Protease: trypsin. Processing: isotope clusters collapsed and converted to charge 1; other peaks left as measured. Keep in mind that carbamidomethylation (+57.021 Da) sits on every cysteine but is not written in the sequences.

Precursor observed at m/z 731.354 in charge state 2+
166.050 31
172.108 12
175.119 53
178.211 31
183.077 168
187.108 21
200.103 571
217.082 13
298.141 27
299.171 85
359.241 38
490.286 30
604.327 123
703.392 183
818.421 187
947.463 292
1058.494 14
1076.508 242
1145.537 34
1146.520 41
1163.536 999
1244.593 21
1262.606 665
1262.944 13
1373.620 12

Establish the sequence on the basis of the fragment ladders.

The precursor ion at m/z 731.354 carries charge 2+, so its neutral mass is 1460.693 Da.

Starting from water plus a proton (19.018), the y series reads from the C-terminus:
y1 175.119: +156.101 = R
y3 359.241: +184.122 = a gap consistent with A + L/I
y4 490.286: +131.045 = M
y5 604.327: +114.041 = N
y6 703.392: +99.065 = V
y7 818.421: +115.029 = D
y8 947.463: +129.042 = E
y9 1076.508: +129.045 = E
y10 1163.536: +87.028 = S
y11 1262.606: +99.070 = V
Last y ion to whole peptide (MH+): 199.09 = a gap consistent with A + Q

The b-ion series, read from the N-terminus, with a start of 1.007 (one proton):
b2 200.103: +199.096 = a gap consistent with A + Q
b3 299.171: +99.068 = V

These steps get as far as [199.096]VSEEDVNM[184.122]R, leaving the gaps open.

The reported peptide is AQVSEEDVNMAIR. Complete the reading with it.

199.096: AQ, 199.096 by calculation
184.122: AI, 184.121 by calculation
The whole peptide comes to 1460.693 Da, against 1460.693 measured.

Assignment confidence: 0.99
Annotated peaks: {"a2": 172.108, "y1": 175.119, "b2-NH3": 183.077, "internal VS": 187.108, "b2": 200.103, "internal SE": 217.082, "b3": 299.171, "y3": 359.241, "y4": 490.286, "y5": 604.327, "y6": 703.392, "y7": 818.421, "y8": 947.463, "y9-H2O": 1058.494, "y9": 1076.508, "y10-H2O": 1145.537, "y10-NH3": 1146.520, "y10": 1163.536, "y11-H2O": 1244.593, "y11": 1262.606}